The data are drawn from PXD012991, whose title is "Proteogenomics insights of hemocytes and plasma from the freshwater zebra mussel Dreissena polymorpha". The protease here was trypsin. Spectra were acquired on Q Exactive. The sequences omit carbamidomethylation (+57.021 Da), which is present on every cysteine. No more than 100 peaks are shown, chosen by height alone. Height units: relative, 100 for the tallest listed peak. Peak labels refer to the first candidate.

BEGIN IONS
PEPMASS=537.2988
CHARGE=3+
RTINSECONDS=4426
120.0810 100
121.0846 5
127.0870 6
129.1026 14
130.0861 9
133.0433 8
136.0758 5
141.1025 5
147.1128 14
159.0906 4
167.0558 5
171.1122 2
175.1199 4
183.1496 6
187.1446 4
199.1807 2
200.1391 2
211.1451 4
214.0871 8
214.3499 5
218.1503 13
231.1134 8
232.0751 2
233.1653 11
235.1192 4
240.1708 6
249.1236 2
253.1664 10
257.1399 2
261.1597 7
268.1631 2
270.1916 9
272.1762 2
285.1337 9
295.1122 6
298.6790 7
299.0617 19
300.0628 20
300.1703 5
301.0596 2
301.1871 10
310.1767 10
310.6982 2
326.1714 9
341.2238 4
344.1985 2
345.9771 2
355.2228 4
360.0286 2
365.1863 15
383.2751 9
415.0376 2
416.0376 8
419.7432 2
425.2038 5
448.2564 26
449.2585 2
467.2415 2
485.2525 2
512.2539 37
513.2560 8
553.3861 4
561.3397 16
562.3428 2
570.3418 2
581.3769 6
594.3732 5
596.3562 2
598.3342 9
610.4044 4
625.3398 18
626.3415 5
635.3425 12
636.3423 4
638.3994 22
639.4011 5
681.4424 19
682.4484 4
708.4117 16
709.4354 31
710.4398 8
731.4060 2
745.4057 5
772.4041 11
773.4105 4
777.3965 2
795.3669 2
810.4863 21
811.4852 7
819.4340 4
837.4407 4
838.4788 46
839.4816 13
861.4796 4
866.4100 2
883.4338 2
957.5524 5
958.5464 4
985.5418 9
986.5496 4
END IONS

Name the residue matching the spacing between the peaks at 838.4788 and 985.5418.
The gap equals 147.0630 and corresponds to phenylalanine (F), which has a residue mass of 147.0684.

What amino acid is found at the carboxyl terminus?
That is lysine (K).

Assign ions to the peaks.
147.1128: y1+, 218.1503: y2+, 365.1863: y3+, 512.2539: y4+, 625.3398: y5+, 772.4041: y6+, 270.1916: b2+, 383.2751: b3+, 581.3769: b5+, 638.3994: b6+, 709.4354: b7+, 355.2228: b7++, 838.4788: b8+, 419.7432: b8++, 985.5418: b9+, 129.1026: y1-H2O+, 130.0861: y1-NH3+, 200.1391: y2-H2O+, 301.1871: y3-CH4SO+, 448.2564: y4-CH4SO+, 561.3397: y5-CH4SO+, 708.4117: y6-CH4SO+, 883.4338: y7-H2O+, 253.1664: b2-NH3+, 127.0870: b2-NH3++, 310.6982: b6-H2O++, 553.3861: a5+, 610.4044: a6+, 681.4424: a7+, 810.4863: a8+, 957.5524: a9+, 183.1496: internal-LP-CO, 211.1451: internal-LP, 233.1653: internal-FL-CO, 261.1597: internal-FL, 295.1122: internal-FM(ox), 120.0810: imm. F, 121.0846: imm. F 13C, 449.2585: y4-CH4SO+ 13C, 513.2560: y4+ 13C, 562.3428: y5-CH4SO+ 13C, 626.3415: y5+ 13C, 639.4011: b6+ 13C, 682.4484: a7+ 13C, 710.4398: b7+ 13C, 773.4105: y6+ 13C, 811.4852: a8+ 13C, 839.4816: b8+ 13C, 986.5496: b9+ 13C

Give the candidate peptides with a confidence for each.
LRLPTGAEFLFM(ox)AK
ID confidence: 99%

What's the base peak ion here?
m/z 120.0810 is imm. F: the immonium ion of phenylalanine.

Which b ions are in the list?
b2, b3, b5, b6, b7, b8 and b9.